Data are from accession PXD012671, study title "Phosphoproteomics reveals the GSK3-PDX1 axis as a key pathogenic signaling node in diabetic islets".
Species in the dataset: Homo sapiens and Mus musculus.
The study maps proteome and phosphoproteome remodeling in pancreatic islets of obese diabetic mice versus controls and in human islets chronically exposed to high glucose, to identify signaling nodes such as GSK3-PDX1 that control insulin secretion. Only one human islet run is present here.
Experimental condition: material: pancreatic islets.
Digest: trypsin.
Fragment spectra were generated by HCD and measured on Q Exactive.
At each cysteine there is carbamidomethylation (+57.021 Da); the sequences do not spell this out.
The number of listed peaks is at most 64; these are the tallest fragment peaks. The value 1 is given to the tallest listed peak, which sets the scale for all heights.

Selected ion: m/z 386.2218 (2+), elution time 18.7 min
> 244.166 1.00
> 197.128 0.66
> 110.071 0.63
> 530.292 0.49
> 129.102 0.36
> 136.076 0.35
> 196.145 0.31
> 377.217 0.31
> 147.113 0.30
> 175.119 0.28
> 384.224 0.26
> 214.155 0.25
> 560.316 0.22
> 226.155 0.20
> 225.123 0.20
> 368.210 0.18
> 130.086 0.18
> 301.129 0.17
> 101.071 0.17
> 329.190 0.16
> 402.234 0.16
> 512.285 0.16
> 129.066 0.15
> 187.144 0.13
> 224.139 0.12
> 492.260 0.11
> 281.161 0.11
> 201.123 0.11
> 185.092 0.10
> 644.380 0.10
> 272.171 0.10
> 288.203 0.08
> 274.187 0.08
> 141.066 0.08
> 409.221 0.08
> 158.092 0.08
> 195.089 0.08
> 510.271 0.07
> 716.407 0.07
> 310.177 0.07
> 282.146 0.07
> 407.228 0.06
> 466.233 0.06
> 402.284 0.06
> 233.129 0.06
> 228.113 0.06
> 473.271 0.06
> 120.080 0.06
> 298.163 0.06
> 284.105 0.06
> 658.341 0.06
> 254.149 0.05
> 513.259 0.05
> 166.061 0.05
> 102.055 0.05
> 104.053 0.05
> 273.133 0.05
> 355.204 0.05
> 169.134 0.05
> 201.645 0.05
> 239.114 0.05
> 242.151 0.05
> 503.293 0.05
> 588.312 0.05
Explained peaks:
  147.113 y1+
  244.166 y2+
  402.234 y4+
  473.271 y5+
  530.292 y6+
  242.151 b2+
  129.102 y1-H2O+
  130.086 y1-NH3+
  226.155 y2-H2O+
  384.224 y4-H2O+
  512.285 y6-H2O+
  224.139 b2-H2O+
  225.123 b2-NH3+
  281.161 b3-H2O+
  282.146 b3-NH3+
  409.221 b5-H2O+
  510.271 b6-H2O+
  101.071 a1+
  214.155 a2+
  377.217 precursor-H2O++
  129.066 int GA
What it could be:
#1 QLGAGTPK, near certain
PTMs: none | Formula: C33H58N10O11 | Monoisotopic mass: 770.4287 Da | Error: +0.5 ppm | Explained intensity: 47% | Cleavages seen: 5 of 7 | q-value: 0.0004 | Measured neutral mass: 770.429 Da